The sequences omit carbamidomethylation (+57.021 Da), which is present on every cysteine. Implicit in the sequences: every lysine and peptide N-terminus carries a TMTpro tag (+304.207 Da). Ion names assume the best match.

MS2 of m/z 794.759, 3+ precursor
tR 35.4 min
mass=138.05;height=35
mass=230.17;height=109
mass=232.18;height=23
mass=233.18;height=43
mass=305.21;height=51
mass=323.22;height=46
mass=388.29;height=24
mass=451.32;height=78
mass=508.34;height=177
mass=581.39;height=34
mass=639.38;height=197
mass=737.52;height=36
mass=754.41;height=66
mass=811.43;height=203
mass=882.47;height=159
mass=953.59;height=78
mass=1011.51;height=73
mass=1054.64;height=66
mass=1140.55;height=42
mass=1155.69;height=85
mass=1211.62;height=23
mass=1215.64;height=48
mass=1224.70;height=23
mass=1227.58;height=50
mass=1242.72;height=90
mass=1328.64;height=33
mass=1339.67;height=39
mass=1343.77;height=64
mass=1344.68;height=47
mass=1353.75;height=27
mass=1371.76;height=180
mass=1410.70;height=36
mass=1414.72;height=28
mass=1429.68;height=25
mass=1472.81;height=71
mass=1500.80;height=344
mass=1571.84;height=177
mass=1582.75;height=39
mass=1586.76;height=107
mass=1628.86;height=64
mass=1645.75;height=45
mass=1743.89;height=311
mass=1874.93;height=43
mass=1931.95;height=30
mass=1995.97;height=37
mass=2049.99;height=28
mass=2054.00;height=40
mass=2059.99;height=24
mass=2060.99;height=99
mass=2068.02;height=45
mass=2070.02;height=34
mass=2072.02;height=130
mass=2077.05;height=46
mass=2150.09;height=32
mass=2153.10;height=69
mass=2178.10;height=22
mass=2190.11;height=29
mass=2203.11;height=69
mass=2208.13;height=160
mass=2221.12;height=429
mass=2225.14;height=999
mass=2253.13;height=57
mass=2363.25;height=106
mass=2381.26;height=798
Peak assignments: 451.32 is y1 +K, 508.34 is y2 +G, 639.38 is y3 +M, 754.41 is y4 +D, 811.43 is y5 +G, 882.47 is y6 +A, 1011.51 is y7 +E, 1140.55 is y8 +E, 1227.58 is y9 +S, 1328.64 is y10 +T, 1429.68 is y11 +T, 1645.75 is y13 +SE, 737.52 is b1 +K, 953.59 is b3 +SE, 1054.64 is b4 +T, 1155.69 is b5 +T, 1242.72 is b6 +S, 1371.76 is b7 +E, 1500.80 is b8 +E, 1571.84 is b9 +A, 1628.86 is b10 +G, 1743.89 is b11 +D, 1874.93 is b12 +M, 1931.95 is b13 +G, 1224.70 is b6-H2O, 1353.75 is b7-H2O, 1343.77 is a7, 1472.81 is a8, 305.21 is intact tag
Peptide: KSETTSEEAGDMGK
Posterior probability: 99%
Mods: only the fixed ones | Formula: C81[13C]21H171N19[15N]6O36S | Calculated monoisotopic mass: 2381.2566 Da | Explained intensity: 42% | Bond coverage: 12 of 13 | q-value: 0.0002 | Order not fixed by the main ion series: S2-E3

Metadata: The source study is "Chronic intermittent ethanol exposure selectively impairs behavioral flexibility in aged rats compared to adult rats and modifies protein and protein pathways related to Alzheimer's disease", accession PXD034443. Sample from Rattus norvegicus. The proteins underwent trypsin digestion. The experiment used Q Exactive HF as its mass spectrometer.